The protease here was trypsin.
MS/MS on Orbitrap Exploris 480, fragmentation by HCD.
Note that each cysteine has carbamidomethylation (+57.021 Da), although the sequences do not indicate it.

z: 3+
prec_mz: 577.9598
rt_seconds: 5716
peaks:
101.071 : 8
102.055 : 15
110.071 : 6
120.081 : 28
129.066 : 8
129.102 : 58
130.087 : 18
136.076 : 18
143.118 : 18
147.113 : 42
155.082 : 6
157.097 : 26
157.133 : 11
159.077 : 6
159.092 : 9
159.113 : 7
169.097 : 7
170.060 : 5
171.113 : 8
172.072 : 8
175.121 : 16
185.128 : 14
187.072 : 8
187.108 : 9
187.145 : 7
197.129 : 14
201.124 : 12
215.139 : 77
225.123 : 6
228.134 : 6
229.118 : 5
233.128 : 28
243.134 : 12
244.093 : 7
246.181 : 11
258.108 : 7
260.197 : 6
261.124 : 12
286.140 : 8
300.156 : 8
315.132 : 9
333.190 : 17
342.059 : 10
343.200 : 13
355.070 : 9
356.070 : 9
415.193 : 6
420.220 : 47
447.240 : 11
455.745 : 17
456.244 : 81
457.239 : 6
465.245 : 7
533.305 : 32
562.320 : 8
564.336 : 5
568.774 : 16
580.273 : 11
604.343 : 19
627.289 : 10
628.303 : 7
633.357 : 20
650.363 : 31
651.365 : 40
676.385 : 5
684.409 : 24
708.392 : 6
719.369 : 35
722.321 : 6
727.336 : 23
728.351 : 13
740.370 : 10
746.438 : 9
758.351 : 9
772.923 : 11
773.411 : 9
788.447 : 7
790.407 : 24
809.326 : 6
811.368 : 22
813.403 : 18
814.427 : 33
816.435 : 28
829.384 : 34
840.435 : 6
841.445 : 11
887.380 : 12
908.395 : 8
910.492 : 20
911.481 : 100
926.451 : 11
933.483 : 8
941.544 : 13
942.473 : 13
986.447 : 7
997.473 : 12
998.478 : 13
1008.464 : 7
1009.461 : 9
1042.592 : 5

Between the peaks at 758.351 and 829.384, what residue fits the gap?
Delta = 71.033; match: alanine (A) (residue mass 71.037).

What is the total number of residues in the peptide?
Length: 17 residues.

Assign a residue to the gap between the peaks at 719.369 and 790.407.
The separation is 71.038, consistent with alanine (A) at residue mass 71.037.

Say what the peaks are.
y1 +R 175.121, y3 +AS 333.190, y4 +S 420.220, y5 +L 533.305, y6 +A 604.343, y7 +D 719.369, y8 +A 790.407, b7 758.351, b8 +A 829.384, b8^2+ 415.193, b9 +L 942.473, b8-H2O 811.368, a1 102.055, int ADA 258.108, int LAD 300.156, int ALSA 343.200, H immonium 110.071, F immonium 120.081

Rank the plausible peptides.
EATHFATALADALSASR
Match probability: 0.99

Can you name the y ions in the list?
y1, y3, y4, y5, y6, y7 and y8.

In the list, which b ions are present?
b7, b8 and b9.

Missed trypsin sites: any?
None present.

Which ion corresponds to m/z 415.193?
The peak at m/z 415.193 is b8^2+: the first 8 residues (EATHFATA), charge 2+.